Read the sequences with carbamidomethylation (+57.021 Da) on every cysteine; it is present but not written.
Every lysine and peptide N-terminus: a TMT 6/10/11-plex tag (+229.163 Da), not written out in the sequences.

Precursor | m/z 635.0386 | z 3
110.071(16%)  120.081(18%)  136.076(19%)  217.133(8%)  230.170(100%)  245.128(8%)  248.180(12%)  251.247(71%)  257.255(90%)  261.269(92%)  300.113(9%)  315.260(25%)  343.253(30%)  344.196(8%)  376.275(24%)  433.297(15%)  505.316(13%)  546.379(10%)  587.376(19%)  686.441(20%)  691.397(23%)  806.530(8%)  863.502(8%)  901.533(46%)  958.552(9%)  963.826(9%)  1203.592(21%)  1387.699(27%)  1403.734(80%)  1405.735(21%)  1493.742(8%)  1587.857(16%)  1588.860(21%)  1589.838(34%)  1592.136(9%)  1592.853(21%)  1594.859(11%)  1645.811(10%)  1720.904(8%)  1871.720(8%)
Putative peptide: LPFVCRPLWEK - secure, 99%
Mods: only the fixed ones
Molecular formula: C85[13C]8H145N19[15N]2O19S
Mass error: -0.8 ppm
Share of listed intensity explained: 32%
Order not fixed by the main ion series: P2-F3, C5-R6, P7-L8
Marked peaks:
- y1, 376.275
- y2, 505.316
- y3, 691.397
- y5, 901.533
- b1, 343.253
- b3, 587.376
- b4, 686.441
- a1, 315.260
- PFV internal, 344.196
- imm F, 120.081
- whole tag, 230.170

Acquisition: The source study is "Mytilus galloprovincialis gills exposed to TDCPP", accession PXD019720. Organism: Mytilus galloprovincialis. Proteolysis was carried out with trypsin. Recorded on LTQ Orbitrap Elite.